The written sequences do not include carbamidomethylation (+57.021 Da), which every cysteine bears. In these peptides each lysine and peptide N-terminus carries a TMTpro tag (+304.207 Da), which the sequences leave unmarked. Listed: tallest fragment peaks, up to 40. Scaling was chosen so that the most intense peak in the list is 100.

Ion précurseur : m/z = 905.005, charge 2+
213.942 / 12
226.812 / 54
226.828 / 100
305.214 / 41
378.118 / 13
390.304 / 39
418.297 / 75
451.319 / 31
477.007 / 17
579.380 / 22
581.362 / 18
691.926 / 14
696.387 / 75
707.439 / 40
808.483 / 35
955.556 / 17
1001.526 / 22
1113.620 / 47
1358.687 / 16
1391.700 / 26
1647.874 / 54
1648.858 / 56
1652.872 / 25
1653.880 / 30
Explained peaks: cleaved tag at 305.214; a1 at 390.304; b1 at 418.297; y1 at 451.319; y2 at 579.380; b2 at 581.362; b3 at 696.387; y4 at 707.439; y5 at 808.483; y6 at 955.556; b6 at 1001.526; y8 at 1113.620; b10 at 1358.687; y10 at 1391.700
Ranked matches:
1. IYDGTFTGAQK 0.99
Modifications: only the fixed ones
Elemental formula: C70[13C]14H131N15[15N]4O24
Backbone bonds with an ion: 8 of 10
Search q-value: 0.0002
From protein: Putative Purine nucleoside phosphorylase (Bd0140, Q6MRE7)
Taxon: Bdellovibrio bacteriovorus
Measured neutral mass: 1807.995 Da

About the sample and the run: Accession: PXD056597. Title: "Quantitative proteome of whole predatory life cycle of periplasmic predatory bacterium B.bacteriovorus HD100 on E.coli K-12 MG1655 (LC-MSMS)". Species of origin: Bdellovibrio bacteriovorus HD100. Conditions of this sample: strain: HD100 and K-12 MG1655; material: cell pellet; genotype: wild type; medium: Ca/HEPES buffer. Proteolysis was carried out with trypsin. These spectra were measured on Orbitrap Fusion Lumos.